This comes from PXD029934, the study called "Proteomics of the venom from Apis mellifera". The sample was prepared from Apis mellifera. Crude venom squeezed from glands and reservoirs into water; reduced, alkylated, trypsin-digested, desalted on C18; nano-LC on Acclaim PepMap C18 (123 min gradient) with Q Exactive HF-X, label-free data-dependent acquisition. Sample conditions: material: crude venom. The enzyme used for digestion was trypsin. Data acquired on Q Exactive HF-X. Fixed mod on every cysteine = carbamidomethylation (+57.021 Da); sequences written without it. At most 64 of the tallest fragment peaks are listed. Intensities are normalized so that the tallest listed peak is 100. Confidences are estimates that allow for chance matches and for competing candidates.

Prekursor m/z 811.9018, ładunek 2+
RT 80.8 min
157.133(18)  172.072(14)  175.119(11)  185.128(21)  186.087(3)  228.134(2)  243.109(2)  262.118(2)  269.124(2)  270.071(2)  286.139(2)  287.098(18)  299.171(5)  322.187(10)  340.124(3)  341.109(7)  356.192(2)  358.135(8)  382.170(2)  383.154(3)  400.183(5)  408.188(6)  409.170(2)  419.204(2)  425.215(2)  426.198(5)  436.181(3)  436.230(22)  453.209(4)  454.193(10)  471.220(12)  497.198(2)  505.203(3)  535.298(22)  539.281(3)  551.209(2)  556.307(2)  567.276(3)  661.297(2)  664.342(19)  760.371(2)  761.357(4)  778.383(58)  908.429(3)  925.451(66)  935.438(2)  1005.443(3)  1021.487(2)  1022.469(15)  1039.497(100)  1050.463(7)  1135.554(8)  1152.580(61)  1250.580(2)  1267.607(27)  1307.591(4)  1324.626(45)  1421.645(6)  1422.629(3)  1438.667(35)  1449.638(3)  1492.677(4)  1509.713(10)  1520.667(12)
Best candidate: IANGDLNFNEVNFR
Match probability: 0.99
Elemental formula: C71H107N21O23; Calculated mass: 1621.7849 Da; Precursor mass error: +2.6 ppm; Intensity explained: 89%; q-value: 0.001; From protein: Major royal jelly protein 9 (Mrjp9, A0A7M6W880); Position in protein: 383-396; Protein's organism: Apis mellifera
Fragment assignments: {"1039.497": "y8", "925.451": "y7", "1152.580": "y9", "778.383": "y6", "1324.626": "y11", "1438.667": "y12", "1267.607": "y10", "436.230": "y3", "535.298": "y4", "185.128": "b2", "664.342": "y5", "157.133": "a2", "287.098": "NGD internal", "1022.469": "y8-NH3", "172.072": "NG internal", "471.220": "b5", "175.119": "y1", "1509.713": "y13", "454.193": "b5-NH3", "322.187": "y2", "358.135": "ANGD internal", "1135.554": "y9-NH3", "1421.645": "y12-NH3", "400.183": "NGDL internal", "299.171": "b3", "761.357": "y6-NH3", "1492.677": "y13-NH3", "1307.591": "y11-NH3", "453.209": "b5-H2O", "186.087": "AN internal", "505.203": "NFNE internal", "567.276": "b6-NH3", "908.429": "y7-NH3", "262.118": "NF internal", "228.134": "LN internal", "286.139": "GDL internal", "356.192": "b4", "419.204": "y3-NH3", "1250.580": "y10-NH3", "243.109": "ANG internal", "760.371": "y6-H2O", "1021.487": "y8-H2O"}